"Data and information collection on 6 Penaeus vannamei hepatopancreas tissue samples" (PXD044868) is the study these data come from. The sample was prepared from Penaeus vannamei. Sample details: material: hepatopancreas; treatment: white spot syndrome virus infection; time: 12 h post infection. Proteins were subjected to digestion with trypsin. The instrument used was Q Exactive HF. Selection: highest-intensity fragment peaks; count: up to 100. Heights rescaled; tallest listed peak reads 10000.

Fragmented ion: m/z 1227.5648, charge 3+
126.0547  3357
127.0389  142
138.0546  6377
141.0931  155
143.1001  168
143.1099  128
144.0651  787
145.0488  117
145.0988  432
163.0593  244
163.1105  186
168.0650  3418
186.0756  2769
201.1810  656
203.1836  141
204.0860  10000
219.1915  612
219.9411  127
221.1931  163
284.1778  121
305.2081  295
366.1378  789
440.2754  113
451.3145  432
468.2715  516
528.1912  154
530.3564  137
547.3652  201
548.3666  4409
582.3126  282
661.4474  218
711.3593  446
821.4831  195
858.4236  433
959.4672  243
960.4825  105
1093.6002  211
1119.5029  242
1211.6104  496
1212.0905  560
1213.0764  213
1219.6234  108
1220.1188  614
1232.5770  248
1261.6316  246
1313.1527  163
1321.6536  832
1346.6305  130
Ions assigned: {"451.31": "y1", "548.37": "y2", "661.45": "y3", "821.48": "y4", "1093.60": "y7", "468.27": "b1", "582.31": "b2", "711.36": "b3", "858.42": "b4", "959.47": "b5", "1119.50": "b6", "1232.58": "b7", "1346.63": "b8", "530.36": "y2-18", "440.28": "a1", "138.05": "HexNAc fragment", "144.07": "HexNAc fragment", "168.07": "HexNAc-2H2O", "186.08": "HexNAc-H2O", "204.09": "HexNAc", "366.14": "HexHexNAc", "528.19": "Hex2HexNAc", "1220.12": "Y0^2", "1321.65": "Y1^2", "305.21": "whole tag"}
ID: (itraq8)-YNEFTC(cam)LNGSQC(cam)IPK(itraq8), glycosylated (about 1241 Da of glycan, composition uncertain)
Reliability: 90%
Precursor neutral mass: 3679.673 Da